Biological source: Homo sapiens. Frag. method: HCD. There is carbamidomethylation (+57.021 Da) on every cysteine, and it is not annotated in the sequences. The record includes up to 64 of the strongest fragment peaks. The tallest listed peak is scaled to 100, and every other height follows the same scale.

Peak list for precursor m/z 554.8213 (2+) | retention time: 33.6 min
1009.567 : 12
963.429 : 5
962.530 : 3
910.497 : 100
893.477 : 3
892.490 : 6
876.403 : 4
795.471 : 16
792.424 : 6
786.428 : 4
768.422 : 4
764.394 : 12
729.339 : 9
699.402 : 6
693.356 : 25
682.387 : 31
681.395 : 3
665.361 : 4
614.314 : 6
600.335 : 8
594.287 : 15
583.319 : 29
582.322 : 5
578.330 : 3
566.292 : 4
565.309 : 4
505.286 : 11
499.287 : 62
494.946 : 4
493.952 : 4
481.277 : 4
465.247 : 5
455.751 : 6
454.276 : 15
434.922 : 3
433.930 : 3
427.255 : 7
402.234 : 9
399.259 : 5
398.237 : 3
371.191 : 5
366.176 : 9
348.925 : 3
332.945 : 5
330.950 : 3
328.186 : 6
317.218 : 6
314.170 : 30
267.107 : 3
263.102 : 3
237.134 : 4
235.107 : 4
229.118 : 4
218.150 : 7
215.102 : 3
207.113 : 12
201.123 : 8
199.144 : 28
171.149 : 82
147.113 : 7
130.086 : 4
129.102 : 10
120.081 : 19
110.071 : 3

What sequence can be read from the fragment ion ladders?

The precursor is at m/z 554.8213, its charge is 2+, and its neutral mass is 1107.628 Da.

y ladder from the C-terminus, baseline water + proton = 19.018:
y1 147.113: +128.095 = K
y2 218.150: +71.037 = A
y3 317.218: +99.068 = V
y4 454.276: +137.058 = H
y5 583.319: +129.043 = perhaps E
y6 682.387: +99.068 = V
y7 795.471: +113.084 = L/I
y8 910.497: +115.026 = D
y9 1009.567: +99.070 = V
Subtracting the last y ion from MH+: 99.07 = V

b ladder as read from the N-terminus, with a proton (1.007) as the base:
b2 199.144: +198.137 = perhaps V + V
b3 314.170: +115.026 = D
b4 427.255: +113.085 = L/I
b? 792.424: +365.169 = a stretch of undetermined residues
b? 962.530: +170.106 = perhaps A + V, or G + L/I (order unknown)
From the end of the b ladder to the whole peptide (MH+, less water): 128.09 = K

What the steps support is VVDLV<129.043>HVAK; they leave the rest open. Read L as L or I.

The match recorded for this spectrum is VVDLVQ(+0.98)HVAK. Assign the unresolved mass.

Q(+0.98) weighs 129.043, for the gap of 129.043.
Peptide mass: 1107.629 Da (calculated).

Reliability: very strong
Matched peaks:
* 910.497 = y8
* 171.149 = a2
* 682.387 = y6
* 314.170 = b3
* 583.319 = y5
* 199.144 = b2
* 795.471 = y7
* 454.276 = y4
* 1009.567 = y9
* 505.286 = y9 2+
* 129.102 = y1-H2O
* 366.176 = internal VQ(+0.98)H
* 201.123 = y2-NH3
* 147.113 = y1
* 427.255 = b4
* 218.150 = y2
* 455.751 = y8 2+
* 328.186 = internal VDL
* 317.218 = y3
* 892.490 = y8-H2O
* 792.424 = b7
* 465.247 = internal VQ(+0.98)HV
* 399.259 = a4
* 566.292 = y5-NH3
* 237.134 = internal HV
* 665.361 = y6-NH3
* 229.118 = internal DL
* 130.086 = y1-NH3
* 267.107 = internal Q(+0.98)H
* 110.071 = immonium H
* 893.477 = y8-NH3
* 962.530 = b9
* 215.102 = internal VD
* 398.237 = y7 2+